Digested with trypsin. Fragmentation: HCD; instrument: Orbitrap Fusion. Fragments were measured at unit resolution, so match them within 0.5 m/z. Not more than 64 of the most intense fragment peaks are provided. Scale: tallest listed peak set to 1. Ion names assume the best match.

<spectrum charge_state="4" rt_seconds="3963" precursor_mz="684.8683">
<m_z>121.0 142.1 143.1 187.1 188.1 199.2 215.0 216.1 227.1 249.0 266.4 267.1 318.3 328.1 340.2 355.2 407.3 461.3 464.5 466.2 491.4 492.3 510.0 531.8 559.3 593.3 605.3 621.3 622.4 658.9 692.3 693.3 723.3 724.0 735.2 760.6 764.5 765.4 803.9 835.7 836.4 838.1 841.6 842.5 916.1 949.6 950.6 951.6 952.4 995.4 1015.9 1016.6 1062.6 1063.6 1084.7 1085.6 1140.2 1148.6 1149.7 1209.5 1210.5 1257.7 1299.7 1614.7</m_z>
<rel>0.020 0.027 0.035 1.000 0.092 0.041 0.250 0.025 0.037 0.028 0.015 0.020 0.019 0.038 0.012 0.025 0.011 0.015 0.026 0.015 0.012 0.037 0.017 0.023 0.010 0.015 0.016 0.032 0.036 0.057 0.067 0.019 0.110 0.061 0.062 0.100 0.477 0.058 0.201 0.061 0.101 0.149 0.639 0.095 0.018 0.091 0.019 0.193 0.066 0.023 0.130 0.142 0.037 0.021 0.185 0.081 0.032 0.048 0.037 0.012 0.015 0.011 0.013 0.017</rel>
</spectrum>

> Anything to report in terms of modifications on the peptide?
None to report.

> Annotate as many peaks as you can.
692.3: y6, 658.9: y11^2, 764.5: y13^2, 838.1: y14^2, 951.6: y16^2, 1015.9: y17^2, 1084.7: y18^2, 723.3: y18^3, 1148.6: y19^2, 803.9: y20^3, 841.6: y21^3, 215.0: b2, 328.1: b3, 949.6: b8, 1062.6: b9, 531.8: b9^2, 187.1: a2, 693.3: y6 isotope, 950.6: b8 isotope

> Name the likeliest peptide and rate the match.
#1 TIIIQHENIFPNPRELEGPIYSR, 99%